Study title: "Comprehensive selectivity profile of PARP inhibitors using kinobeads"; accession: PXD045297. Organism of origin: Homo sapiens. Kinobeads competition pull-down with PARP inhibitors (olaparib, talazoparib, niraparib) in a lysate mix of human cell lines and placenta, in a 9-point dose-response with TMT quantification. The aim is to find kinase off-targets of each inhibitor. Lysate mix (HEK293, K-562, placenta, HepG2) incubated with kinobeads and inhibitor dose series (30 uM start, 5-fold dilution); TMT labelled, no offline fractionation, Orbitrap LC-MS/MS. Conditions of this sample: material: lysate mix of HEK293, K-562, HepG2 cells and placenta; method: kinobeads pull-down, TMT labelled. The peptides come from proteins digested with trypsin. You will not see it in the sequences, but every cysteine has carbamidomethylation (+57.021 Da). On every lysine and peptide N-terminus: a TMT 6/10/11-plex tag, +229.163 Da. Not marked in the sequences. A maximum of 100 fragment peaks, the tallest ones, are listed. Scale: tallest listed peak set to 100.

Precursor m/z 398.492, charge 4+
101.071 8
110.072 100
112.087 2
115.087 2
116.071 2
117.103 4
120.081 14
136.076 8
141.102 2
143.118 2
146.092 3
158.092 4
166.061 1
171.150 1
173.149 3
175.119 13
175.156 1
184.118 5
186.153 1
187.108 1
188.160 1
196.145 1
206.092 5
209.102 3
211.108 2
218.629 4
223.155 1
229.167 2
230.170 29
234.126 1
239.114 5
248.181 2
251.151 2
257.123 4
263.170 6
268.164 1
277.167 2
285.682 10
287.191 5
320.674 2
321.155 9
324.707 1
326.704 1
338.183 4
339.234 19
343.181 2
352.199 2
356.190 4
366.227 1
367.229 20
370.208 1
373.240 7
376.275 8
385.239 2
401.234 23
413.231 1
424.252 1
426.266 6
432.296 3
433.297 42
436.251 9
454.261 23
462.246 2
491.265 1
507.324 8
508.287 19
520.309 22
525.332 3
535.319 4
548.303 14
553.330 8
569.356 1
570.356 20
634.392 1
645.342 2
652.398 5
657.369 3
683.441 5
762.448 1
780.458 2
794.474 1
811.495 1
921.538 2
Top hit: HSVVQQLHGK [0.99]
Modified residues: only the fixed ones
Share of listed intensity explained: 61%
Species: Homo sapiens
Observed mass: 1589.939 Da
Ions assigned: 376.275 is y1; 433.297 is y2; 570.356 is y3; 285.682 is y3^2; 683.441 is y4; 811.495 is y5; 569.356 is y8^2; 367.229 is b1; 184.118 is b1^2; 454.261 is b2; 553.330 is b3; 277.167 is b3^2; 652.398 is b4; 326.704 is b4^2; 780.458 is b5; 794.474 is y5-NH3; 436.251 is b2-H2O; 218.629 is b2-H2O^2; 535.319 is b3-H2O; 268.164 is b3-H2O^2; 634.392 is b4-H2O; 762.448 is b5-H2O; 339.234 is a1; 426.266 is a2; 525.332 is a3; 187.108 is int. SV; 223.155 is int. LH-CO; 251.151 is int. LH; 257.123 is int. QQ; 356.190 is int. VQQ; 370.208 is int. QQL; 101.071 is imm. Q; 110.072 is imm. H; 230.170 is whole tag